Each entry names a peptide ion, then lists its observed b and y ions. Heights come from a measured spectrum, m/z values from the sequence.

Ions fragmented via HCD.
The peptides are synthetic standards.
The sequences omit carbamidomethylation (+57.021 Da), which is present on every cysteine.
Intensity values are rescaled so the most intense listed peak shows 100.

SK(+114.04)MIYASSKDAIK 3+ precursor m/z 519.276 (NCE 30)
147.113 -- 52 y1
260.197 -- 3 y2
330.177 -- 19 b2
331.198 -- 4 y6 2+
331.234 -- 10 y3
374.714 -- 20 y7 2+
410.232 -- 8 y8 2+
446.261 -- 9 y4
461.218 -- 22 b3
491.764 -- 42 y9 2+
548.306 -- 27 y10 2+
574.302 -- 19 b4
613.298 -- 8 b10 2+
613.826 -- 100 y11 2+
661.388 -- 21 y6
734.895 -- 8 y12 2+
737.365 -- 19 b5
748.420 -- 50 y7
808.402 -- 10 b6
819.457 -- 42 y8
982.520 -- 42 y9
1095.604 -- 4 y10

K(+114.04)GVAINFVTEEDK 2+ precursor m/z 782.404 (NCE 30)
147.113 -- 50 y1
262.140 -- 18 y2
300.167 -- 31 b2
391.182 -- 15 y3
399.235 -- 85 b3
470.272 -- 44 b4
583.356 -- 37 b5
621.273 -- 72 y5
697.399 -- 11 b6
709.352 -- 9 b12 2+
720.341 -- 26 y6
844.468 -- 15 b7
867.409 -- 31 y7
943.536 -- 19 b8
981.452 -- 73 y8
1094.536 -- 58 y9
1165.573 -- 100 y10
1264.642 -- 25 y11
1321.663 -- 32 y12

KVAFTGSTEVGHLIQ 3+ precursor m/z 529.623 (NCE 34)
147.076 -- 100 y1
228.171 -- 6 b2
260.160 -- 12 y2
274.166 -- 1 b5 2+
299.208 -- 7 b3
333.700 -- 4 y6 2+
373.245 -- 3 y3
396.716 -- 2 b8 2+
446.276 -- 11 b4
510.303 -- 6 y4
547.324 -- 7 b5
567.325 -- 22 y5
604.345 -- 16 b6
607.812 -- 59 b12 2+
664.354 -- 20 b13 2+
666.393 -- 23 y6
691.377 -- 11 b7
720.896 -- 3 b14 2+
792.425 -- 7 b8
795.436 -- 10 y7
896.484 -- 3 y8
921.468 -- 14 b9
1020.536 -- 4 b10
1077.557 -- 16 b11
1214.616 -- 2 b12

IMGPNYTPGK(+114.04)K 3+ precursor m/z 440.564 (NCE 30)
147.113 -- 5 y1
245.132 -- 5 b2
272.166 -- 14 y4 2+
302.153 -- 2 b3
389.251 -- 10 y2
446.272 -- 13 y3
509.769 -- 6 y8 2+
513.249 -- 16 b5
538.280 -- 2 y9 2+
543.325 -- 100 y4
644.373 -- 11 y5
676.312 -- 9 b6
807.436 -- 4 y6
921.479 -- 3 y7

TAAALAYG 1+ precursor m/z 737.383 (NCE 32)
173.092 -- 23 b2
239.103 -- 23 y2
244.129 -- 74 b3
310.140 -- 7 y3
315.166 -- 100 b4
428.250 -- 48 b5
499.287 -- 21 b6

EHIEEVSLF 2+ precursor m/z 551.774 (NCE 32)
166.086 -- 100 y1
267.109 -- 34 b2
279.170 -- 19 y2
380.193 -- 40 b3
412.693 -- 2 b7 2+
509.235 -- 24 b4
638.278 -- 57 b5
737.346 -- 38 b6
824.378 -- 37 b7
937.463 -- 8 b8

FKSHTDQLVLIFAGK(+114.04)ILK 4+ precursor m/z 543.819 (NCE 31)
147.113 -- 10 y1
260.197 -- 6 y2
308.213 -- 2 y4 2+
336.724 -- 1 y5 2+
358.672 -- 1 b6 2+
372.242 -- 8 y6 2+
373.281 -- 5 y3
422.701 -- 6 b7 2+
445.777 -- 17 y7 2+
479.243 -- 31 b8 2+
500.262 -- 2 b4
502.319 -- 3 y8 2+
528.777 -- 85 b9 2+
585.319 -- 100 b10 2+
615.419 -- 8 y4
641.861 -- 39 b11 2+
672.440 -- 56 y5
715.396 -- 7 b12 2+
743.477 -- 61 y6
750.914 -- 1 b13 2+
844.395 -- 2 b7
890.546 -- 47 y7
900.494 -- 2 b15 2+
957.479 -- 9 b8
1003.630 -- 5 y8
1056.547 -- 13 b9
1116.714 -- 2 y9
1169.631 -- 12 b10
1282.715 -- 2 b11

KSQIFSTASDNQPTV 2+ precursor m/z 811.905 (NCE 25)
219.134 -- 6 y2
316.187 -- 100 y3
344.193 -- 2 b3
444.245 -- 4 y4
457.277 -- 10 b4
558.288 -- 1 y5
590.286 -- 4 b11 2+
604.345 -- 11 b5
654.315 -- 16 b12 2+
691.377 -- 4 b6
702.841 -- 4 b13 2+
753.365 -- 5 b14 2+
760.347 -- 3 y7
792.425 -- 7 b7
831.384 -- 3 y8
863.462 -- 9 b8
932.432 -- 2 y9
950.494 -- 5 b9
1019.464 -- 4 y10
1065.521 -- 5 b10
1166.532 -- 2 y11
1179.564 -- 7 b11
1279.616 -- 2 y12
1307.623 -- 58 b12

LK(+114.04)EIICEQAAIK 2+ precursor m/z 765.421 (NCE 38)
147.113 -- 47 y1
260.197 -- 30 y2
331.234 -- 31 y3
356.229 -- 38 b2
402.271 -- 48 y4
485.272 -- 100 b3
530.330 -- 27 y5
598.356 -- 29 b4
659.372 -- 25 y6
708.879 -- 3 y11 2+
711.440 -- 26 b5
819.403 -- 73 y7
871.471 -- 9 b6
932.487 -- 69 y8
1000.513 -- 6 b7
1045.571 -- 51 y9
1174.614 -- 68 y10

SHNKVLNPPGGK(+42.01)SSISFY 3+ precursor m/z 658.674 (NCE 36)
182.081 -- 53 y1
225.098 -- 57 b2
329.150 -- 47 y2
339.141 -- 13 b3
340.198 -- 2 b6 2+
416.182 -- 2 y3
445.746 -- 8 b8 2+
467.236 -- 15 b4
494.272 -- 7 b9 2+
522.783 -- 9 b10 2+
551.294 -- 10 b11 2+
566.305 -- 43 b5
636.346 -- 39 b12 2+
679.389 -- 36 b6
679.862 -- 14 b13 2+
723.378 -- 11 b14 2+
779.920 -- 3 b15 2+
793.432 -- 100 b7
823.436 -- 4 b16 2+
890.484 -- 12 b8
1044.558 -- 3 b10
1101.580 -- 6 b11
1358.718 -- 2 b13

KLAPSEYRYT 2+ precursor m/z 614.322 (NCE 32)
242.186 -- 12 b2
283.129 -- 1 y2
313.223 -- 30 b3
439.230 -- 2 y3
458.214 -- 26 y7 2+
473.261 -- 2 b8 2+
493.733 -- 10 y8 2+
602.293 -- 17 y4
626.351 -- 2 b6
731.336 -- 4 y5
818.368 -- 14 y6
915.421 -- 100 y7
986.458 -- 70 y8
1099.542 -- 28 y9

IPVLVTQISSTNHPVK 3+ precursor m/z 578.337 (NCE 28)
147.113 -- 26 y1
211.144 -- 29 b2
246.181 -- 3 y2
310.213 -- 38 b3
343.234 -- 32 y3
348.195 -- 3 y6 2+
391.711 -- 12 y7 2+
423.297 -- 9 b4
435.227 -- 29 y8 2+
480.293 -- 6 y4
491.769 -- 9 y9 2+
522.365 -- 15 b5
555.799 -- 6 y10 2+
594.336 -- 9 y5
606.323 -- 32 y11 2+
623.413 -- 9 b6
655.857 -- 38 y12 2+
695.383 -- 18 y6
712.399 -- 88 y13 2+
744.414 -- 3 b14 2+
751.471 -- 50 b7
761.933 -- 62 y14 2+
782.416 -- 53 y7
793.949 -- 6 b15 2+
810.459 -- 74 y15 2+
864.555 -- 9 b8
869.448 -- 100 y8
982.532 -- 26 y9
1110.590 -- 6 y10
1211.638 -- 9 y11
1310.706 -- 3 y12